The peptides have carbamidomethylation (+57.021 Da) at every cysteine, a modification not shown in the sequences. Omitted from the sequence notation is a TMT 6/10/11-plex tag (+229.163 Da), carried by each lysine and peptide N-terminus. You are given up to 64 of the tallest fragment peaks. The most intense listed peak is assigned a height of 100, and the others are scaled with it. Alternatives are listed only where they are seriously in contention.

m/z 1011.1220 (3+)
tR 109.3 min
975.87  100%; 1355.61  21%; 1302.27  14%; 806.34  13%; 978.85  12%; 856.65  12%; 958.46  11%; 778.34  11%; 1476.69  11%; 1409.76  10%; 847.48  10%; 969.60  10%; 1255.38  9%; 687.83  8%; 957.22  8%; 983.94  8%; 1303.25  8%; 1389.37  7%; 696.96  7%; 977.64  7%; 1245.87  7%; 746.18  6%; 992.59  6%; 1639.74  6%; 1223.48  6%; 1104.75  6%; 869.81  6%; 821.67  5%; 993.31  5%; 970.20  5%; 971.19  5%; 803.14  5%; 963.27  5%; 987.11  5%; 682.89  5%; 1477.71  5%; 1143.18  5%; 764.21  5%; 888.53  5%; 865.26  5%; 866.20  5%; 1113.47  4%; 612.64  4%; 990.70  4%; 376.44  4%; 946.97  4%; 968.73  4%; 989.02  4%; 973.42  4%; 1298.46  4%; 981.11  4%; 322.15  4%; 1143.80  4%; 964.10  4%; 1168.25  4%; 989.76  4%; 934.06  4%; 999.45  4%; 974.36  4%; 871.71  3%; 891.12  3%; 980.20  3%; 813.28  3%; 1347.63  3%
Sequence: IFSGGDQSFSHYSSPQNCGPPDDFR, probability 99%
Modifications: only the fixed ones
Elemental formula: C129[13C]4H188N35[15N]O44S
Error: +1.2 ppm
Share of listed intensity explained: 33%
Bonds covered: 10 of 24
Measured neutral mass: 3030.344 Da
Order not shown by the fragments: I1-D6, Q7-F9, H11-Y12, P15-N17, P20-D23, F24-R25
Identified fragments:
975.87  100% [unknown]; 1355.61  21% [b23^2]; 1302.27  14% [y11]; 806.34  13% [b6]; 978.85  12% [unknown]; 856.65  12% [b14-H2O^2 or b14-NH3^2]; 958.46  11% [unknown]; 778.34  11% [b12^2]; 1476.69  11% [y13]; 1409.76  10% [unknown]; 847.48  10% [unknown]; 969.60  10% [unknown]; 1255.38  9% [b10]; 687.83  8% [b11-H2O^2]; 957.22  8% [unknown]; 983.94  8% [unknown]; 1303.25  8% [y11 13C]; 1389.37  7% [y12]; 696.96  7% [unknown]; 977.64  7% [unknown]; 1245.87  7% [unknown]; 746.18  6% [y6]; 992.59  6% [unknown]; 1639.74  6% [unknown]; 1223.48  6% [unknown]; 1104.75  6% [unknown]; 869.81  6% [unknown]; 821.67  5% [b13^2]; 993.31  5% [unknown]; 970.20  5% [unknown]; 971.19  5% [unknown]; 803.14  5% [y7]; 963.27  5% [y8]; 987.11  5% [unknown]; 682.89  5% [unknown]; 1477.71  5% [y13 13C]; 1143.18  5% [unknown]; 764.21  5% [unknown]; 888.53  5% [unknown]; 865.26  5% [b14^2]; 866.20  5% [unknown]; 1113.47  4% [y19^2]; 612.64  4% [unknown]; 990.70  4% [unknown]; 376.44  4% [unknown]; 946.97  4% [unknown]; 968.73  4% [unknown]; 989.02  4% [unknown]; 973.42  4% [unknown]; 1298.46  4% [unknown]; 981.11  4% [unknown]; 322.15  4% [y2]; 1143.80  4% [unknown]; 964.10  4% [y8 13C]; 1168.25  4% [b9]; 989.76  4% [unknown]; 934.06  4% [unknown]; 999.45  4% [unknown]; 974.36  4% [unknown]; 871.71  3% [unknown]; 891.12  3% [unknown]; 980.20  3% [unknown]; 813.28  3% [unknown]; 1347.63  3% [unknown]

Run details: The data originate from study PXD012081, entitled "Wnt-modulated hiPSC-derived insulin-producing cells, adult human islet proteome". Source organism: Homo sapiens. Recorded for this sample: run type: fraction series; material: hiPSC-derived pancreatic endocrine cells and adult pancreatic islets (mixed in TMT pool); extract: basic pH reversed-phase peptide fraction. The sample was digested using trypsin. The instrument was Orbitrap Fusion, and the fragmentation method was CID. Expect fragment mass errors of up to 0.5 m/z.